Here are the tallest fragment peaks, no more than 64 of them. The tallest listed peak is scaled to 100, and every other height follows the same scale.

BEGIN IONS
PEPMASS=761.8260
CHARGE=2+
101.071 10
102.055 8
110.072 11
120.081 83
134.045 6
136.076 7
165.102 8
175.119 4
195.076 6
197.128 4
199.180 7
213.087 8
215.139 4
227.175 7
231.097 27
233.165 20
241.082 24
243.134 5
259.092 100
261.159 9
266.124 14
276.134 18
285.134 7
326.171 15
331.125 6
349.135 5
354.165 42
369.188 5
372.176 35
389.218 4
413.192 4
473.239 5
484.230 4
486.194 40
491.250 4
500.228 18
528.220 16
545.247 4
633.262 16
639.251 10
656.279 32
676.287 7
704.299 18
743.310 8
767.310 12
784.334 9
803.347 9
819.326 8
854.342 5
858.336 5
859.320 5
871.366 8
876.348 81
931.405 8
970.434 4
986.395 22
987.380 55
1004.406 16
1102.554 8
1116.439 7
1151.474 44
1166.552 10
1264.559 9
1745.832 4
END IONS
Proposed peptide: EELFQGDAFHQSD
Probability correct: 0.99
Chemical formula: C66H91N17O25
Monoisotopic mass: 1521.6372 Da
Cleavages seen: 10 of 12
Source protein: Glucose-6-phosphate 1-dehydrogenase (G6PD, P11413)
Residues: 18-30
Organism: Homo sapiens
Observed mass: 1521.637 Da
Peptide ends: one end was not made by the enzyme
Order not fixed by the main ion series: Q11-S12
Peaks accounted for: y1 +D (134.05), y3 +QS (349.14), y4 +H (486.19), y5 +F (633.26), y6 +A (704.30), y7 +D (819.33), y8 +G (876.35), y9 +Q (1004.41), y10 +F (1151.47), y11 +L (1264.56), b2 +EE (259.09), b3 +L (372.18), y3-H2O (331.13), y8-H2O (858.34), y8-NH3 (859.32), y9-H2O (986.40), y9-NH3 (987.38), b2-H2O (241.08), b3-H2O (354.17), a1 (102.06), a2 (231.10), EL-CO internal (215.14), LF-CO internal (233.17), EL internal (243.13), LF internal (261.16), HQ internal (266.12), FQ internal (276.13), FH internal (285.13), LFQ internal (389.22), FHQ internal (413.19), AFHQ internal (484.23), FHQS internal (500.23), imm Q (101.07), imm H (110.07), imm F (120.08)

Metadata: organism=Homo sapiens. Conditions of this sample: strain: U2OS; material: cell lysate pull-down (bound fraction); extract: nanotrap immunoprecipitation. Digest: trypsin. Instrument for these spectra: Q Exactive HF. Fragment peaks have been charge-reduced to 1+ wherever their charge could be determined.